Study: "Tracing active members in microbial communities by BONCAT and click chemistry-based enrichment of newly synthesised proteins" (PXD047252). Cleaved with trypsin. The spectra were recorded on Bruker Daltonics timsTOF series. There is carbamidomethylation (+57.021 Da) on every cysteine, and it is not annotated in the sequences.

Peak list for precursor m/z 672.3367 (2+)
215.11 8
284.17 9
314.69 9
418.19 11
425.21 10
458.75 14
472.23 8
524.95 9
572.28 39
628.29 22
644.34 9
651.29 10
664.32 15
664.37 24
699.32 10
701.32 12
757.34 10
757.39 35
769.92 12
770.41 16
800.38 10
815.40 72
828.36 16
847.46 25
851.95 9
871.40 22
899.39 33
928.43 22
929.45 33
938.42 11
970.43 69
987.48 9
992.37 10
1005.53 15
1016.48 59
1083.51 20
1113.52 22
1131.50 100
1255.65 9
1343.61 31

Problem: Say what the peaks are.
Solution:
425.21	y3 +YSR
572.28	y4 +F
815.40	y7 +GSV
929.45	y8 +N
1016.48	y9 +S
1131.50	y10 +D

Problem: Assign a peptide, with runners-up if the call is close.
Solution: LVDSNGSVFYSR, probability 90%

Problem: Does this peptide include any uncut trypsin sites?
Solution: Zero.

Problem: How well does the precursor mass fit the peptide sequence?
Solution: Calculated m/z: 672.3331; error: +5.3 ppm.

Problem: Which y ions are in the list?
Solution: y3, y4, y7, y8, y9 and y10.

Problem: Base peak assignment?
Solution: Ion: y10. m/z: 1131.50. Corresponds to the last 10 residues (DSNGSVFYSR), charge 1+.